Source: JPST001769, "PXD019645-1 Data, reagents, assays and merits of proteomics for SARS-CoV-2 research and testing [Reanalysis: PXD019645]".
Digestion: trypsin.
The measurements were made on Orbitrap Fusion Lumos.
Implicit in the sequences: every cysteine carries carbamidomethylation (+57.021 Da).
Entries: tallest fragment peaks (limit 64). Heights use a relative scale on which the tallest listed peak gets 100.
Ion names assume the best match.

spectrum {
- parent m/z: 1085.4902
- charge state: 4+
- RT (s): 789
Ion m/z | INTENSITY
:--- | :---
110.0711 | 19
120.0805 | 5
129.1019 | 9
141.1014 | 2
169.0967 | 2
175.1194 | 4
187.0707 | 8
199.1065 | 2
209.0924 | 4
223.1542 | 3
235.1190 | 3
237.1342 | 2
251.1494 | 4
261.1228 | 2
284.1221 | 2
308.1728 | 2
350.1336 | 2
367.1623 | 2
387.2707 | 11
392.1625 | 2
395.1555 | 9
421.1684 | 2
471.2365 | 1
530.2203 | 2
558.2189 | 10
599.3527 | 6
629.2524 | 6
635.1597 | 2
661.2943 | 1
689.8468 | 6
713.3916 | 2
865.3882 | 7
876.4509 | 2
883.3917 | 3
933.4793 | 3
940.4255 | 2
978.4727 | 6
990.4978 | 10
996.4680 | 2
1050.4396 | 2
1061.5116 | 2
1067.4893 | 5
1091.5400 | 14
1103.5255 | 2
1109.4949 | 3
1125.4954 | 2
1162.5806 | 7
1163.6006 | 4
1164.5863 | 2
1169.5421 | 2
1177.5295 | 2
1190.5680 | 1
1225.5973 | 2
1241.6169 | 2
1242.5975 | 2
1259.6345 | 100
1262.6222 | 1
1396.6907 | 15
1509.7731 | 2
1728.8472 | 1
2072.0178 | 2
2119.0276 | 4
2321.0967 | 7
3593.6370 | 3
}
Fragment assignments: [(175.1194, "y1 +R"), (387.2707, "y3 +LV"), (599.3527, "y5 +PD"), (713.3916, "y6 +N"), (876.4509, "y7 +Y"), (933.4793, "y8 +G"), (990.4978, "y9 +G"), (1091.5400, "y10 +T"), (1162.5806, "y11 +A"), (1259.6345, "y12 +P"), (1396.6907, "y13 +H"), (1509.7731, "y14 +I"), (2119.0276, "y19"), (1103.5255, "y20 2+ +S"), (2321.0967, "y21 +D"), (3593.6370, "y31"), (284.1221, "b3 +EPG"), (883.3917, "b8"), (996.4680, "b9 +I"), (1241.6169, "y12-H2O"), (1242.5975, "y12-NH3"), (689.8468, "y13-H2O 2+"), (209.0924, "b2-H2O"), (395.1555, "b4-H2O"), (558.2189, "b5-H2O"), (629.2524, "b6-H2O"), (865.3882, "b8-H2O"), (978.4727, "b9-H2O"), (1125.4954, "b10-H2O"), (199.1065, "a2"), (141.1014, "internal-PA-CO"), (169.0967, "internal-PA"), (187.0707, "internal-GE"), (223.1542, "internal-HI-CO"), (235.1190, "internal-HP"), (237.1342, "internal-VH"), (251.1494, "internal-HI"), (261.1228, "internal-PY"), (308.1728, "internal-AVH"), (350.1336, "internal-GEY"), (392.1625, "internal-PYM"), (421.1684, "internal-GEYA"), (471.2365, "internal-YAVH"), (110.0711, "imm(H)"), (120.0805, "imm(F)")]
Possible peptides: {"EPGEYAVHIM[+15.9949]CDDEDIKDSPYMAFIHPATGGYNPDLVR": "95%"}
PTMs: oxidation on M10
Explained intensity: 87%
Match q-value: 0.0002